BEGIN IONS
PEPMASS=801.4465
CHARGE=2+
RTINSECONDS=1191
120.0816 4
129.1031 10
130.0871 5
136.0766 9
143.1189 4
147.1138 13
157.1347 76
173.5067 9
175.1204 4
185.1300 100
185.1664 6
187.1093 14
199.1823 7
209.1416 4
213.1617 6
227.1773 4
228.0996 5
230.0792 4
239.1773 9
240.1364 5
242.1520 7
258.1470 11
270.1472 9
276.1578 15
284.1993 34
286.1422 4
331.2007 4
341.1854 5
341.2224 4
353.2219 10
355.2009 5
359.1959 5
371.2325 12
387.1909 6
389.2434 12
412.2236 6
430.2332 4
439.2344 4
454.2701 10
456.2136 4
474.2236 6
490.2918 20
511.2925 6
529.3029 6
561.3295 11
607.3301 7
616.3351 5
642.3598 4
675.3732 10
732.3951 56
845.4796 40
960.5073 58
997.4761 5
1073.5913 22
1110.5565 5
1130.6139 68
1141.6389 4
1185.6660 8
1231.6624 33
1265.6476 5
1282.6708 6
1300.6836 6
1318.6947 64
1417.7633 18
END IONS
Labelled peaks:
y1 +K: 147.1138
y2 +E: 276.1578
y3 +I: 389.2434
y4 +T: 490.2918
y5 +A: 561.3295
y6 +N: 675.3732
y7 +G: 732.3951
y8 +L: 845.4796
y9 +D: 960.5073
y10 +L: 1073.5913
y11 +G: 1130.6139
y12 +T: 1231.6624
y12++: 616.3351
y13 +S: 1318.6947
y14 +V: 1417.7633
b2 +AI: 185.1300
b3 +V: 284.1993
b4 +S: 371.2325
b6 +TG: 529.3029
y1-H2O: 129.1031
y1-NH3: 130.0871
y2-H2O: 258.1470
y12-H2O++: 607.3301
y13-H2O: 1300.6836
b4-H2O: 353.2219
b5-H2O: 454.2701
b6-H2O: 511.2925
a2: 157.1347
int IV-CO: 185.1664
int VS: 187.1093
int IV: 213.1617
int GLD: 286.1422
int STGL: 359.1959
int TGLD: 387.1909
Leading candidate: AIVSTGLDLGNATIEK
Certainty: high, 99%
Formula: C69H120N18O25
Mass error: +7.0 ppm
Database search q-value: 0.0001
Order not shown by the fragments: A1-I2

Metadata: Source species: Saccharomyces cerevisiae. Proteins were proteolysed with trypsin. Peptide fragmentation: HCD.